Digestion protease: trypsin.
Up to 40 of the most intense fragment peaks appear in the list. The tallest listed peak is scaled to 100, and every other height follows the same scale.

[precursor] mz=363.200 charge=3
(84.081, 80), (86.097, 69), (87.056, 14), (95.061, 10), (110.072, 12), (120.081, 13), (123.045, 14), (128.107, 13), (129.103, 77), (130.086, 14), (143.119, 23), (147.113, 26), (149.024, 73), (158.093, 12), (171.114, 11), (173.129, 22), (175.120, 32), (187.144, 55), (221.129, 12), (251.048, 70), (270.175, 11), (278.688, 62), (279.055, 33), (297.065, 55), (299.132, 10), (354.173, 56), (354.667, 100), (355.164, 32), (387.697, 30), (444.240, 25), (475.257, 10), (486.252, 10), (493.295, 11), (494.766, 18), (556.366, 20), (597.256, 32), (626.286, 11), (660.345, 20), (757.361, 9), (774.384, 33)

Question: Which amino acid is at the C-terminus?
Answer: R (arginine).

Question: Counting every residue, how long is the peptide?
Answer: Its length is 9 residues.

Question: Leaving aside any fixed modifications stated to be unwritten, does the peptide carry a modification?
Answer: No, nothing to report.

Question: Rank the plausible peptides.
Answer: VTLNNNEKR
Posterior probability: 99%
Close rivals: none close

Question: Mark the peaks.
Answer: y1 175.12; y5 660.35; y6 774.38; y6^2 387.70; y7^2 444.24; y8^2 494.77; y1-NH3 158.09; y6-NH3 757.36; y8-NH3^2 486.25; a2 173.13; K-NH3 immonium 84.08; L/I immonium 86.10; N immonium 87.06

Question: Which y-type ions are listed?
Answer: y1, y5, y6, y7 and y8.

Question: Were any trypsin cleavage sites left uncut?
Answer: 1 left uncut: after K8.